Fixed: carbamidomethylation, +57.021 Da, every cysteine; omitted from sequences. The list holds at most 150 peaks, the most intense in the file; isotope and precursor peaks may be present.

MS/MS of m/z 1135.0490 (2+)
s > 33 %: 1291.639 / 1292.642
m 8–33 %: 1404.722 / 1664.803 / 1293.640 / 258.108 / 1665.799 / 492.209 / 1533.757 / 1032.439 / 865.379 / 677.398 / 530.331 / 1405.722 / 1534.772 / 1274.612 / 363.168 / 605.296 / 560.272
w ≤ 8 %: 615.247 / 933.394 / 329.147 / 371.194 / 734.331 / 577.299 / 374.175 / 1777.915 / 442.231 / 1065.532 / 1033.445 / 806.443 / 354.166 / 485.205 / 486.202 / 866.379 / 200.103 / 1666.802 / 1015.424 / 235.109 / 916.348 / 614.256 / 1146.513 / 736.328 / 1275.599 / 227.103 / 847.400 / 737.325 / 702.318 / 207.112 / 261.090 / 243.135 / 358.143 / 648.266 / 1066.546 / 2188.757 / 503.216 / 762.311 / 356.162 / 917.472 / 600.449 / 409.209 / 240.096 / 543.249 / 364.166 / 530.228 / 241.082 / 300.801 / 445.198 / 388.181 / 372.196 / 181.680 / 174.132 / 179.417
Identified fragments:
  200.10 int. AQ
  207.11 a2
  227.10 int. PE
  235.11 b2
  240.10 int. QE-H2O
  243.14 int. EL
  258.11 int. QE
  261.09 int. ME
  329.15 int. AQE
  356.16 int. ELM-H2O
  358.14 int. PEM
  363.17 b3
  371.19 int. QEL
  372.20 int. QEL 13C
  374.18 int. ELM
  442.23 int. AQEL
  486.20 int. PEMQ
  492.21 b4
  503.22 int. ELME
  530.33 y5
  577.30 a5
  605.30 b5
  615.25 int. PEMQE
  677.40 y6
  736.33 b6
  737.33 b6 13C
  762.31 int. PEMQEF
  806.44 y7
  865.38 b7
  866.38 b7 13C
  917.47 y8-NH3
  1065.53 y9
  1274.61 y11-NH3
  1291.64 y11
  1292.64 y11 13C
  1293.64 y11 13C2
  1404.72 y12
  1405.72 y12 13C
  1533.76 y13
  1534.77 y13 13C
  1664.80 y14
  1665.80 y14 13C
  1666.80 y14 13C2
Peptide: YAQELMEIPEMQEFGNVLK
Chance of being right: 99%
Modified residues: none
Chemical formula: C101H157N23O32S2
Monoisotopic mass: 2268.0806 Da
Explained intensity: 78%
Residues whose order the peaks leave open: Y1-A2, P9-E10, M11-Q12, G15-K19

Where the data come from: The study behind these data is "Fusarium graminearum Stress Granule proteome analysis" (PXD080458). In terms of species, the sample is from Fusarium graminearum. Sample conditions: extract: stress granule-enriched fraction. Proteins were cut into peptides with trypsin. Measured on Q Exactive.